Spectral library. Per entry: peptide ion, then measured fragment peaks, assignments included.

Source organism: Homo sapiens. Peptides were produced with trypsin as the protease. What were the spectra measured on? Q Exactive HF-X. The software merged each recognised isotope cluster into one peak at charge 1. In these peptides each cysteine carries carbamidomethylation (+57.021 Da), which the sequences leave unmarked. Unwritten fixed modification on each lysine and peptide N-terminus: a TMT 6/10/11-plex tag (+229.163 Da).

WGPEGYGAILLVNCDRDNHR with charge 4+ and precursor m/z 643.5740
110.071	39	H immonium
120.081	19	?
136.076	100	Y immonium
175.119	47	y1
193.097	13	internal GY-CO
199.180	18	internal IL-CO
221.092	9	internal GY
227.175	16	internal IL
230.170	65	cleaved tag
242.150	13	internal GAI
248.181	46	?
315.259	10	?
343.254	21	?
376.276	26	?
416.249	16	b1
426.221	27	y3
473.271	41	b2
671.372	8	a4
697.348	19	y5
699.367	27	b4
756.389	70	b5
891.456	10	a6
919.451	10	b6
944.582	13	?
976.474	32	b7
1019.515	9	a8
1047.511	31	b8
1069.423	15	y8-NH3
1086.449	11	y8
1168.492	11	y9-NH3
1185.518	35	y9
1286.745	53	?
1286.829	36	?
1298.602	54	y10
1411.687	74	y11
1524.771	28	y12
1595.808	11	y13
1652.830	36	y14
2413.299	11	?
2570.424	10	?
Confidence in the match: firm, 99%

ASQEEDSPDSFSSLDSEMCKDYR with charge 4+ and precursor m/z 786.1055
102.055	11	E immonium
116.071	12	?
120.081	13	F immonium
136.076	11	Y immonium
141.102	14	?
169.097	20	?
175.119	11	y1
213.087	19	?
230.170	37	cleaved tag
240.134	13	?
248.181	15	?
282.109	10	internal DSP-H2O
300.119	13	internal DSP
301.208	10	b1
338.182	60	y2
388.240	11	b2
516.298	21	b3
645.341	26	b4
774.385	14	b5
860.406	10	y12++
889.412	32	b6
976.444	15	b7
1260.774	14	?
1317.616	27	y8
1402.870	21	?
1432.643	9	y9
1633.760	10	?
1720.793	24	?
1866.858	10	y13
1903.115	100	?
1953.889	23	y14
1974.154	20	?
2068.919	13	y15
2118.208	20	?
2165.971	10	y16
2189.244	33	?
2260.281	23	?
2357.342	78	?
2398.268	23	?
2825.473	9	?
Confidence in the match: firm, 99%

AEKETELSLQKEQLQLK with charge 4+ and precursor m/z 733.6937
158.130	1	?
230.170	13	cleaved tag
248.181	2	?
376.276	7	y1
430.250	1	b2
489.360	3	y2
617.419	4	y3
730.503	2	y4
858.563	2	y5
916.550	2	b4
987.606	2	y6
1017.598	1	b5
1118.646	2	a6
1146.642	6	b6
1259.725	3	b7
1344.863	1	y7
1346.758	4	b8
1459.844	1	b9
1472.923	1	y8
1587.903	3	b10
1673.038	2	y10
1786.126	2	y11
1945.159	3	b11
2045.142	2	?
2074.204	4	b12
2174.267	2	a13
2202.262	6	b13
2286.281	1	?
2315.346	4	b14
2443.404	4	b15
2545.475	1	?
2599.489	2	?
2617.513	7	?
2621.527	3	?
2702.596	4	?
2757.617	9	?
2774.636	48	?
2887.732	2	?
2913.736	9	?
2931.759	100	p
Confidence in the match: firm, 99%

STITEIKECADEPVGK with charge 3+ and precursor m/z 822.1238
110.071	4	?
176.160	2	?
230.170	26	cleaved tag
248.181	9	?
317.202	3	b1
376.276	6	y1
418.250	3	b2
433.297	7	y2
463.308	2	?
531.334	3	b3
629.419	14	y4
632.381	2	b4
721.373	7	?
740.451	3	y5-H2O
758.462	8	y5
794.426	6	?
874.510	2	b6
944.526	2	y7
1104.557	2	y8
1231.767	3	b7
1360.810	4	b8
1492.843	3	a9
1520.842	9	b9
1549.777	3	?
1576.864	3	?
1578.868	4	?
1591.873	2	b10
1677.821	2	?
1703.938	3	y11
1706.904	24	b11
1807.955	3	a12
1835.948	9	b12
1934.028	4	y13
2032.070	2	b14
2047.116	2	y14
2235.199	4	?
2289.218	5	?
2306.233	36	?
2445.346	7	?
2464.361	100	p
Confidence in the match: firm, 99%

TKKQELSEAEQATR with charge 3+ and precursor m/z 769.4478
158.092	1	y1-NH3
175.119	4	y1
230.170	6	cleaved tag
248.181	4	?
475.262	2	y4
675.342	2	y6
1004.503	2	y9
1045.735	1	b3
1173.792	1	b4
1302.836	3	b5
1415.918	1	b6
1631.994	4	b8
1703.032	2	b9
1804.077	1	a10
1832.074	7	b10
1960.134	5	b11
1976.109	1	y13
1993.082	3	?
2077.165	3	?
2131.188	8	?
2149.206	52	?
2262.306	4	?
2288.312	7	?
2306.331	100	p
Confidence in the match: firm, 99%

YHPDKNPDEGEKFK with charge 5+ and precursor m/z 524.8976
110.071	43	H immonium
120.081	6	F immonium
175.119	6	?
213.087	10	internal PD
230.170	40	cleaved tag
248.181	29	?
365.238	5	a1
376.276	20	y1
393.234	17	b1
447.313	4	?
502.298	24	a2
513.337	5	?
530.293	31	b2
539.340	5	?
570.345	6	internal PDK
646.695	4	?
742.372	9	b4
880.602	5	y3
1000.620	9	?
1066.667	20	y5
1071.657	18	?
1114.735	7	?
1177.700	10	y6-H2O
1185.679	7	a6
1195.711	22	y6
1200.737	10	?
1213.671	21	b6
1310.734	19	b7
1338.614	17	?
1407.790	22	y8
1425.752	4	b8
1571.913	6	?
1630.989	9	?
1746.946	6	?
1879.092	6	y10
1939.052	49	?
1994.114	5	y11
1998.049	5	?
2091.174	6	y12
2096.178	100	?
Confidence in the match: firm, 99%